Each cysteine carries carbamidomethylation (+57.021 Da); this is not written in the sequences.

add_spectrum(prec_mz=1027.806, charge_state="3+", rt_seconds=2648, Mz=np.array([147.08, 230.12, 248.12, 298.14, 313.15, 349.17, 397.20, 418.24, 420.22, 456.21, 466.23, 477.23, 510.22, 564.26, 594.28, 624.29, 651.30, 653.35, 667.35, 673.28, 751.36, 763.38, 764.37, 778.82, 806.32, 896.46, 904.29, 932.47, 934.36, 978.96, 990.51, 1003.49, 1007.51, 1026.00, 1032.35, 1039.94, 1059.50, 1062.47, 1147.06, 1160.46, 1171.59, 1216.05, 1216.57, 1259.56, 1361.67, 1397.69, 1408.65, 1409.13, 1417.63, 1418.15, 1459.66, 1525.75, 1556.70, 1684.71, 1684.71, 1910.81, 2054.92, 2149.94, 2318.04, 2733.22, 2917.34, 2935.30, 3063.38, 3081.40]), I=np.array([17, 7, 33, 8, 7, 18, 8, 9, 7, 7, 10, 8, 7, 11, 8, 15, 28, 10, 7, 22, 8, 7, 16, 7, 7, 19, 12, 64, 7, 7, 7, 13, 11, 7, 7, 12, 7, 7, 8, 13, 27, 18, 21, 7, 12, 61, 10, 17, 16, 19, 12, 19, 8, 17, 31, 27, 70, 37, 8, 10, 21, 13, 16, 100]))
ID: T[+79.9663]SEDLYDQKPAEVQPEPAAPALSSGATTQ (uncertain, 45%) or TSEDLY[+79.9663]DQKPAEVQPEPAAPALSSGATTQ (outside chance, 30%) or TS[+79.9663]EDLYDQKPAEVQPEPAAPALSSGATTQ (outside chance, 20%)
Same sequence; the site is what is uncertain.
Measured neutral mass: 3080.396 Da
Peaks accounted for (first sequence): 147.08 [y(1)], 248.12 [y(2)], 298.14 [internal PAE], 349.17 [y(3)], 466.23 [internal PEPAA], 477.23 [y(5)], 564.26 [y(6)], 651.30 [y(7)], 764.37 [y(8)], 778.82 [b(13)^2], 806.32 [b(7)-H3PO4], 904.29 [b(7)], 932.47 [y(10)], 1003.49 [y(11)], 1032.35 [b(8)], 1039.94 [b(18)^2], 1062.47 [b(9)-H3PO4], 1147.06 [y(23)^2], 1160.46 [b(9)], 1171.59 [y(13)], 1216.05 [b(22)^2], 1259.56 [b(23)^2], 1397.69 [y(15)], 1408.65 [b(27)-H2O^2], 1409.13 [b(27)-NH3^2], 1417.63 [b(27)^2], 1459.66 [b(28)-NH3^2], 1525.75 [y(16)], 1684.71 [b(14)], 1910.81 [b(16)], 2149.94 [b(19)], 2318.04 [b(21)], 2733.22 [b(26)], 2917.34 [b(28)-H2O], 2935.30 [b(28)], 3081.40 [precursor]

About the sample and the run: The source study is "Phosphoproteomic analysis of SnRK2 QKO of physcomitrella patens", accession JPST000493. The study looks for phosphoproteins that act downstream of SnRK2 protein kinases in abscisic acid (ABA) signalling in the moss Physcomitrella patens. Phosphoproteomes of a SnRK2 quadruple knockout mutant were measured by label-free LC-MS/MS, presumably alongside wild type. The sample: organism: Physcomitrella patens. The protein sample was treated with trypsin for digestion. For these measurements the instrument was TripleTOF 5600.